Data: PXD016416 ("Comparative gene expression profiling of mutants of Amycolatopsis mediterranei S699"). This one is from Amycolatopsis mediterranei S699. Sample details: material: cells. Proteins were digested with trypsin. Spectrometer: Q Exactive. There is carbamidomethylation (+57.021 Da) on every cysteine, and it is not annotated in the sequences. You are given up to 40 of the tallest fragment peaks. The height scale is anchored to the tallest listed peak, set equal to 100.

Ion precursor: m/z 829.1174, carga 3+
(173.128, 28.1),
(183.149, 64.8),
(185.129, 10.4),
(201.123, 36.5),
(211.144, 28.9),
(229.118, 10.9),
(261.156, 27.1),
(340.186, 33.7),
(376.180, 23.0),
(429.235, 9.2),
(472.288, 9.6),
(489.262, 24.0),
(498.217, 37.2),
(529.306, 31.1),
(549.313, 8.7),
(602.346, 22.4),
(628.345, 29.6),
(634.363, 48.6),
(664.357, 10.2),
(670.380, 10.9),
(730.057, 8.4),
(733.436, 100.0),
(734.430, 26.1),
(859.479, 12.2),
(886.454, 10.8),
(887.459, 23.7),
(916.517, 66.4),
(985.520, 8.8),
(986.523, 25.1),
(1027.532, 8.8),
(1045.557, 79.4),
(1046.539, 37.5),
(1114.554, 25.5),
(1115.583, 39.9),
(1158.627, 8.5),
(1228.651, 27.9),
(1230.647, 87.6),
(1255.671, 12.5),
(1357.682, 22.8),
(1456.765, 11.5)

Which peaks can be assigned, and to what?
261.156 y3+ | 376.180 y4+ | 489.262 y5+ | 602.346 y6+ | 859.479 y9+ | 916.517 y10+ | 1045.557 y11+ | 1158.627 y12+ | 1255.671 y13+ | 628.345 y13++ | 185.129 b2+ | 634.363 b7+ | 733.436 b8+ | 472.288 b10++ | 1230.647 b13+ | 664.357 b14++ | 1027.532 y11-H2O+ | 549.313 b12-H2O++ | 173.128 internal TV-CO | 183.149 internal PI-CO | 201.123 internal TV | 211.144 internal PI | 229.118 internal ID | 340.186 internal PIE | 498.217 internal PIDGD

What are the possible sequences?
AIVGGHVVPIDGDPIEGGTVLIDGGK
Reliability: secure, 99%

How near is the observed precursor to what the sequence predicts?
Taking 829.1147 as the calculated m/z, the error equals +3.2 ppm.

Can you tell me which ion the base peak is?
What appears at m/z 733.436 is b8+, namely the first 8 residues (AIVGGHVV), charge 1+.